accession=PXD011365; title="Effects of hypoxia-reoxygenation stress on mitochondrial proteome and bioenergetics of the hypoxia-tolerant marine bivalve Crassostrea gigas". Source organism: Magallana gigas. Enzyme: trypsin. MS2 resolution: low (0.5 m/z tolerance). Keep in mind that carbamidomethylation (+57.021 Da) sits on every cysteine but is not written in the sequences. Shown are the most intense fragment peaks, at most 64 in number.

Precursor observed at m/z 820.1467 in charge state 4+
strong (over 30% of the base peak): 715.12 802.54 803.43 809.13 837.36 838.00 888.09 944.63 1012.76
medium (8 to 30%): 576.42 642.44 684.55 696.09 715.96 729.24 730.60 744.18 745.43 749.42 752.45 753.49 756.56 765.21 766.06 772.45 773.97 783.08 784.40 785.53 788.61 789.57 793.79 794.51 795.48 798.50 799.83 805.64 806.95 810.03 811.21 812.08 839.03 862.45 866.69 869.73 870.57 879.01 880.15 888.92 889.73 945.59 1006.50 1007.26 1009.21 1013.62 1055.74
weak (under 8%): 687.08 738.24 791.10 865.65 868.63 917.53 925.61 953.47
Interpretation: IEGNDIKTDQFEITGSTYSPDGDLYVGSKK
Est. probability: 90%
Close rivals: none
Formula: C143H221N35O53; Calculated monoisotopic mass: 3276.5674 Da; Share of listed intensity explained: 37%; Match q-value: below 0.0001; Precursor neutral mass: 3276.558 Da; Stretches of unproven order: I1-E2, G3-I6, K7-F11, S16-T17, S19-D23, L24-K30
Assignments: 794.51 = y7, 715.12 = y13++, 809.13 = y15++, 837.36 = y16++, 888.09 = y17++, 944.63 = y18++, 1009.21 = y19++, 1012.76 = y28+++, 642.44 = b6, 925.61 = b17++, 1007.26 = b18++, 752.45 = b13++ or b7-H2O, 795.48 = y7 M+1